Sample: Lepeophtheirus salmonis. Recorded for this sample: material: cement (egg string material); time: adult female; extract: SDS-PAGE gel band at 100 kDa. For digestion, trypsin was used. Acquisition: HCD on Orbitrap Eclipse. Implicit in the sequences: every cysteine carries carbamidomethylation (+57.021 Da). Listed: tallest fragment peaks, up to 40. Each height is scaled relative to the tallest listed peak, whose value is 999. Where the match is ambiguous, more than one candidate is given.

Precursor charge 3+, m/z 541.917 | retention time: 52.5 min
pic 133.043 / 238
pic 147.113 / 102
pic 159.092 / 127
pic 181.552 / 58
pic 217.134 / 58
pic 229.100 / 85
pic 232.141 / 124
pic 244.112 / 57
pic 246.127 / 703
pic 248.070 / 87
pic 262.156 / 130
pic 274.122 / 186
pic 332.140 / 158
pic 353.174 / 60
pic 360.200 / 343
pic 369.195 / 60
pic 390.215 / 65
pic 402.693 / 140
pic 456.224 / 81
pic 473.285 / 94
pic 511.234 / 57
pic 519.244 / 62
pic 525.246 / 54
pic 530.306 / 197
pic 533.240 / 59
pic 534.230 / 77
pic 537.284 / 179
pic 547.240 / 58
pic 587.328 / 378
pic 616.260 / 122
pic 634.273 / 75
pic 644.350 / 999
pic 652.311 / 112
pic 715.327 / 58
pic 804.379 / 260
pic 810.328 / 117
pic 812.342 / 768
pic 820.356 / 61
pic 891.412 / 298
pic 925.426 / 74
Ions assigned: y2 = 232.141 | y3 = 360.200 | y4 = 473.285 | y5 = 530.306 | y6 = 587.328 | y7 = 644.350 | y8 = 804.379 | y8++ = 402.693 | y9 = 891.412 | b2 = 274.122 | b4 = 547.240 | b5 = 634.273 | b7 = 820.356 | b3-H2O = 369.195 | b5-H2O = 616.260 | b6-H2O = 715.327 | a2 = 246.127 | internal CS = 248.070 | imm C(cam) = 133.043 | imm W = 159.092
Call: WSICSVSCGGGIQGR, probability 0.99
Modified residues: only the fixed ones
Formula: C66H106N22O22S2
Monoisotopic mass: 1622.7293 Da
Explained intensity: 66%